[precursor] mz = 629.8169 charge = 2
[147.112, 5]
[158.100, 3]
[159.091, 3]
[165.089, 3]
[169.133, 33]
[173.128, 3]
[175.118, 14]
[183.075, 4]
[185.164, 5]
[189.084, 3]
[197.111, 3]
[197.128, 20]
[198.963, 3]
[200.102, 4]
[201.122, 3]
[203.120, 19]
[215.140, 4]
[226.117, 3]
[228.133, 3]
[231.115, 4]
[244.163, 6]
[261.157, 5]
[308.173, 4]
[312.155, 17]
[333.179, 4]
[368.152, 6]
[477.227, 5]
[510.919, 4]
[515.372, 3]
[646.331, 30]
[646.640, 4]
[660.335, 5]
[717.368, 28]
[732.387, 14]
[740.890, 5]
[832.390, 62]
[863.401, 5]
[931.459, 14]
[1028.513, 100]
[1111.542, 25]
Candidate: MVPVDAPNPYR
P(correct): 0.99
Calculated monoisotopic mass: 1257.6176 Da | Precursor mass error: +1.3 ppm | Intensity explained: 70% | Cleavages seen: 6 of 10 | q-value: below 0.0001 | Protein: Mucosa-associated lymphoid tissue lymphoma translocation protein 1 (MALT1, Q9UDY8) | Protein positions: 425-435 | Precursor neutral mass: 1257.619 Da | Specificity: one end was not made by the enzyme | Residues whose order the peaks leave open: M1-V2, P7-Y10
Peak labels: 1028.51 [y9]; 832.39 [y7]; 169.13 [int VP-CO]; 646.33 [y5]; 717.37 [y6]; 197.13 [int VP]; 203.12 [a2]; 312.16 [int PVD]; 175.12 [y1]; 931.46 [y8]; 231.12 [b2]

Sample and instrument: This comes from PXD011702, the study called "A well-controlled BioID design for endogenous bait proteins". Taxon: Homo sapiens. The sample: strain: HCT116; material: cells; treatment: doxorubicin and biotin; dose: doxorubicin 1 µM; biotin 50 µM; time: 24 h; medium: McCoy's 5A with dialyzed FBS; extract: streptavidin enrichment of biotinylated proteins. Digested with trypsin. Acquired on Q Exactive. Multiply charged fragments may be listed at their singly charged m/z, since the data were charge-deconvoluted.